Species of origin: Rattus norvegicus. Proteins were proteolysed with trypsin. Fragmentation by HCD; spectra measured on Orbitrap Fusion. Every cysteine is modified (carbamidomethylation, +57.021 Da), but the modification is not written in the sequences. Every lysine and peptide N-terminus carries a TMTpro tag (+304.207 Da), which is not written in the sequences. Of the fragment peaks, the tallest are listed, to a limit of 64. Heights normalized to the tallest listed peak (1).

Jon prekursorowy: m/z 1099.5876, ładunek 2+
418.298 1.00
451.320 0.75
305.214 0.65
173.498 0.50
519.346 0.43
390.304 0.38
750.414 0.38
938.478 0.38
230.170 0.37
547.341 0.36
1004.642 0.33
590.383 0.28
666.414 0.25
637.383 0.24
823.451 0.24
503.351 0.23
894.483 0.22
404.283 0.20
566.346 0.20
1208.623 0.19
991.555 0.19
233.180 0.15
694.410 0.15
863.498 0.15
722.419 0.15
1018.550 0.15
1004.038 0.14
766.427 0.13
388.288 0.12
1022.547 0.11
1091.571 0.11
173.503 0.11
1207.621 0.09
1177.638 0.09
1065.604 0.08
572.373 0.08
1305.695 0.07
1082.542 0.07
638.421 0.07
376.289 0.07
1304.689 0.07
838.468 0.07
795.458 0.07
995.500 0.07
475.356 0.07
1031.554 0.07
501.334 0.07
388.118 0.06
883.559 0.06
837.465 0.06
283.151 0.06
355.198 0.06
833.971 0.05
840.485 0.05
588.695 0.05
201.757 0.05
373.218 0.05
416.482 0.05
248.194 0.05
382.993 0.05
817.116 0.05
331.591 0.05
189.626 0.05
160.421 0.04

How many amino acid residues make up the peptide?
15 residues in total.

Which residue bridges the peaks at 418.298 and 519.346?
Gap of 101.048 observed, consistent with residue mass 101.048 for threonine (T).

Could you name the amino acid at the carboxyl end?
Lysine, K.

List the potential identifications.
LTACLQGQQGAEADK
Posterior probability: 99%

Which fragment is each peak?
b1 (418.30); y1 (451.32); tag ion (305.21); b2 (519.35); a1 (390.30); b4 (750.41); b3 (590.38); y3 (637.38); y6 (894.48); y2 (566.35); b6 (991.56); b5 (863.50); a4 (722.42); y4 (766.43); y7 (1022.55); y9 (1207.62); b3-H2O (572.37); b9+i (1305.70); b9 (1304.69); b7-NH3 (1031.55); b2-H2O (501.33); y5 (837.47)

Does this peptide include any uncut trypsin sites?
No.

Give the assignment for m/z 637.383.
It is y3 at m/z 637.383: the last 3 residues (ADK), charge 1+.

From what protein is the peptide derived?
Rho GTPase-activating protein 44 (Arhgap44, F1LQX4), residues 50 to 64.

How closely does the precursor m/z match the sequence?
Using the theoretical m/z of 1099.5902, one obtains an error of -2.3 ppm.